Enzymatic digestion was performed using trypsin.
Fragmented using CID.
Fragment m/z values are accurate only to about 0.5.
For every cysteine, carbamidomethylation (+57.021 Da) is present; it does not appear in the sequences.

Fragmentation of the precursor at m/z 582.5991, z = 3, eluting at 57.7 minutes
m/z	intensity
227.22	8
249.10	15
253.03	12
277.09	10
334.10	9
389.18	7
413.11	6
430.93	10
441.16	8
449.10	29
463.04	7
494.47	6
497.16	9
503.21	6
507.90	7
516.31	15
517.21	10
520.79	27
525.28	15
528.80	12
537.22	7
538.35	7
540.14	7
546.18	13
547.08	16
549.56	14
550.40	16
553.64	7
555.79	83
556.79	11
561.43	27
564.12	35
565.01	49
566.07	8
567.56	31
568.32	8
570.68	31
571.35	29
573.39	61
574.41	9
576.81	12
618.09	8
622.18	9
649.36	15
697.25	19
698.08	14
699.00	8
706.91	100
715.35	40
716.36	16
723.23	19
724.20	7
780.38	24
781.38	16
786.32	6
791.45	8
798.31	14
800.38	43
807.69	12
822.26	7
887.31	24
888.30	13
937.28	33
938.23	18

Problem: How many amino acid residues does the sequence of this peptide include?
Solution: Peptide length = 14 residues.

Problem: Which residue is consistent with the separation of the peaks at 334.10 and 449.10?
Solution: The interval measures 115.00 and matches aspartate (D), residue mass 115.03.

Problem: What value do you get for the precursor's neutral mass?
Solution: 1744.775 Da = 3 × (m/z − 1.00728).

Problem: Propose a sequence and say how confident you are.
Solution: WM[+15.9949]DWANQTLSNAHR
Chance of being right: 0.99
Alternatives: none

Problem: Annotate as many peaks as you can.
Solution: 706.91 [y12++]; 449.10 [b3]; 520.79 [y9++ or y13+++]; 697.25 [y6]; 516.31 [b8-H2O++]; 649.36 [y11++]; 249.10 [y4++]; 525.28 [b8++]; 798.31 [y7]; 576.81 [parent-H2O+++]; 334.10 [b2]; 497.16 [y4]; 786.32 [b13++]

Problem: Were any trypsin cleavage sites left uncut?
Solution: There are none.